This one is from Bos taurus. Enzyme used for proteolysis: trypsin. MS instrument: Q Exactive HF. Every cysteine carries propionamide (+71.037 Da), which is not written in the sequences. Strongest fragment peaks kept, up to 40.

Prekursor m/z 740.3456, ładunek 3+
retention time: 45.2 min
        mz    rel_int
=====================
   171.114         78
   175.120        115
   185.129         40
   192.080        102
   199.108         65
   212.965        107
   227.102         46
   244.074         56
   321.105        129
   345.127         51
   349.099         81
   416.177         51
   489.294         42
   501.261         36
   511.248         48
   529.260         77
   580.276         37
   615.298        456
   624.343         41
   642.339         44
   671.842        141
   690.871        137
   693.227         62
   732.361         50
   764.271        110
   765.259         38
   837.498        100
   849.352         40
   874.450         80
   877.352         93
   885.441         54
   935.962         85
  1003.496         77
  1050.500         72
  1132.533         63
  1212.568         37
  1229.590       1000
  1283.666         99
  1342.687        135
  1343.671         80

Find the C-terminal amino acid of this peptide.
R = arginine.

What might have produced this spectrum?
1. CCTGGEALLPEEQEQWKR	0.99

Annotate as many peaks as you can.
175.120  y1
489.294  y3
874.450  y6
1003.496  y7
1132.533  y8
1229.590  y9
615.298  y9²⁺
1342.687  y10
671.842  y10²⁺
885.441  y15²⁺
935.962  y16²⁺
349.099  b2
693.227  b6
764.271  b7
877.352  b8
1212.568  y9-NH3
321.105  a2
849.352  a8
185.129  int AL
199.108  int PE-CO
227.102  int PE